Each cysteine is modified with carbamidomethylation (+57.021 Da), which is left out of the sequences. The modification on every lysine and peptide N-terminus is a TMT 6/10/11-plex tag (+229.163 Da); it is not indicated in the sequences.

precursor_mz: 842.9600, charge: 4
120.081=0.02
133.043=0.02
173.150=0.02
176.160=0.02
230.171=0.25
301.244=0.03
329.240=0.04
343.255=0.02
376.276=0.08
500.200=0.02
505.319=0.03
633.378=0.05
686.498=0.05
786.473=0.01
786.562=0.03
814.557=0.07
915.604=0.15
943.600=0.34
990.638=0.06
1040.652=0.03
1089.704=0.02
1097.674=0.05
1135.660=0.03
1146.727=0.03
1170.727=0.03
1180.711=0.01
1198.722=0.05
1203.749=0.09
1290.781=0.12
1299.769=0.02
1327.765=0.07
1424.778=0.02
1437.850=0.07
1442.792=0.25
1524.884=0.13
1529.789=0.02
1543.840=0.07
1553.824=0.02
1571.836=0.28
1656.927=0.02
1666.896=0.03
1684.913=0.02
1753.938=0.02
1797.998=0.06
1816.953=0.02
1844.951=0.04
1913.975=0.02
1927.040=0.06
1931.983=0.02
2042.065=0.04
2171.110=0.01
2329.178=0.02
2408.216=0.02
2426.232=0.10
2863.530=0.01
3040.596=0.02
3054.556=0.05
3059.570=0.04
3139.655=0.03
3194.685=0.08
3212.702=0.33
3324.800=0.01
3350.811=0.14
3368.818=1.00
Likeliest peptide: VKQEPGTEDEICSFSGGVKQEK
P(correct): 0.99
Modifications: only the fixed ones | Elemental formula: C135[13C]16H246N32[15N]4O47S | Error: +0.1 ppm | Explained intensity: 83% | Backbone bonds with an ion: 21 of 21 | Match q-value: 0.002 | Source protein: E3 ubiquitin-protein ligase TRIM33 (TRIM33, Q9UPN9) | Species: Homo sapiens | Residues the ladder does not order: none
Matched peaks: 120.081: imm F; 133.043: imm C(cam); 230.171: cleaved tag; 301.244: a1; 329.240: b1; 376.276: y1; 500.200: internal PGTED; 505.319: y2; 633.378: y3; 686.498: b2; 786.562: a3; 814.557: b3; 915.604: a4; 943.600: b4; 990.638: y4; 1040.652: b5; 1089.704: y5; 1097.674: b6; 1146.727: y6; 1170.727: a7; 1180.711: b7-H2O; 1198.722: b7; 1203.749: y7; 1290.781: y8; 1299.769: a8; 1327.765: b8; 1424.778: b9-H2O; 1437.850: y9; 1442.792: b9; 1524.884: y10; 1543.840: a10; 1553.824: b10-H2O; 1571.836: b10; 1656.927: a11; 1666.896: b11-H2O; 1684.913: b11; 1797.998: y12; 1816.953: a12; 1844.951: b12; 1913.975: b13-H2O; 1927.040: y13; 1931.983: b13; 2042.065: y14; 2171.110: y15; 2329.178: y17; 2408.216: y18-H2O; 2426.232: y18; 3040.596: y21; 3368.818: precursor

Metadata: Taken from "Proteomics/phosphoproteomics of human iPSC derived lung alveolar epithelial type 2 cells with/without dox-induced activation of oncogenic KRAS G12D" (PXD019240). Biological source: Homo sapiens. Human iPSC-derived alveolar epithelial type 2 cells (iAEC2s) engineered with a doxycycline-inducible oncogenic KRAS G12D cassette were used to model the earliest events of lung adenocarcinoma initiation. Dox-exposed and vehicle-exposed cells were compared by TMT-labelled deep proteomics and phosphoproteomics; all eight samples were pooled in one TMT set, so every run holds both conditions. Recorded for this sample: strain: iPSC line with NKX2-1 GFP and SFTPC tdTomato reporters; material: iPSC-derived alveolar epithelial type 2 cells; genotype: doxycycline-inducible KRAS G12D in AAVS1; extract: whole proteome; tmt mix: doxycycline vs vehicle. Protease: trypsin. Spectra were acquired on Q Exactive HF-X. Where isotope peaks gave a fragment's charge, it was converted to its singly charged m/z.